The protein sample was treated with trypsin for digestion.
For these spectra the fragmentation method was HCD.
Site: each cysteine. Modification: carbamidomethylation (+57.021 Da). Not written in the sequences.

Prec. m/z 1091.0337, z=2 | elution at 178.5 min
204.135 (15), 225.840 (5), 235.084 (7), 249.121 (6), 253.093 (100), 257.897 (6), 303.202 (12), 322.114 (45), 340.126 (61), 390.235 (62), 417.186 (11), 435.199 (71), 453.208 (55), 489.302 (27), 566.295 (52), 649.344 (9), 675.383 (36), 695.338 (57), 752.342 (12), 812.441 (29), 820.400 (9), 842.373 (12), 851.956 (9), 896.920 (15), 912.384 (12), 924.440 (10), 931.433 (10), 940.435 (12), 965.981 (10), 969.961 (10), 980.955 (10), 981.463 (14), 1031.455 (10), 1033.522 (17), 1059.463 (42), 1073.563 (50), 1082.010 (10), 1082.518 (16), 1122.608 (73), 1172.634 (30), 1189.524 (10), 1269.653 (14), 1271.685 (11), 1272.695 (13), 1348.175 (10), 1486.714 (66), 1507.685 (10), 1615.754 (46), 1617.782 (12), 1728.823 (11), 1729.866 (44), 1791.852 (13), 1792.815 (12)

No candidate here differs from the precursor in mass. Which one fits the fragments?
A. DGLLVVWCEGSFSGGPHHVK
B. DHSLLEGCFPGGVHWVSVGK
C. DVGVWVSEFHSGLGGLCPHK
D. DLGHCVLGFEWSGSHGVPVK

DHSLLEGCFPGGVHWVSVGK, option B.

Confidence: confident, 99%
Interpreted peaks: b2 253.093; y11 1122.608; b4-H2O 435.199; y14 1486.714; y4 390.235; b3 340.126; b6 695.338; b4 453.208; b5 566.295; y15 1615.754; b3-H2O 322.114; b9 1059.463; y6 675.383; y7 812.441; y5 489.302; y19++ 1033.522; parent-NH3++ 1082.518; y2 204.135; y12 1269.653; b16 1791.852; y3 303.202; b8 912.384; y16 1728.823; parent-H2O++ 1082.010; a9 1031.455; b2-H2O 235.084